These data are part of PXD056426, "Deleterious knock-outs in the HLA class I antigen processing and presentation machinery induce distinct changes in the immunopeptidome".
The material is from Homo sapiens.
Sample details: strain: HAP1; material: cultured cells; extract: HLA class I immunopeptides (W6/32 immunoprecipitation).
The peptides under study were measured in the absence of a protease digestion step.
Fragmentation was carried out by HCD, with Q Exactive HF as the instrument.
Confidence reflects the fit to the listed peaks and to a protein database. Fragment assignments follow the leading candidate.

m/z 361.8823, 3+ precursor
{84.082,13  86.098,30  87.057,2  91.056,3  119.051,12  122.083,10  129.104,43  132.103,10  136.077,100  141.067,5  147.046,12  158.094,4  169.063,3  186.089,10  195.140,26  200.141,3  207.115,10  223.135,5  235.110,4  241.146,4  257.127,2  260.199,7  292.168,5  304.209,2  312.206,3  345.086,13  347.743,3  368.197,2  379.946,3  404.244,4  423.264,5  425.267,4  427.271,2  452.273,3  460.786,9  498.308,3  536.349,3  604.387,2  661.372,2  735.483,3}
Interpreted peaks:
132.103 → y1
260.199 → y2
423.264 → y3
536.349 → y4
735.483 → y6
425.267 → y7²⁺
460.786 → y8²⁺
235.110 → b2
661.372 → b6
452.273 → y8-NH3²⁺
207.115 → a2
158.094 → internal AN-CO
186.089 → internal AN
200.141 → internal AK
257.127 → internal ANA
292.168 → internal YK
427.271 → internal NAKI
84.082 → imm K-NH3
86.098 → imm L/I
87.057 → imm N
136.077 → imm Y
Candidate: YANAKIYKL 0.99
Theoretical neutral mass: 1082.6124 Da | Share of listed intensity explained: 59% | From protein: Eukaryotic translation initiation factor 2 subunit 3 (EIF2S3, P41091) | Order taken from the database: A4-K5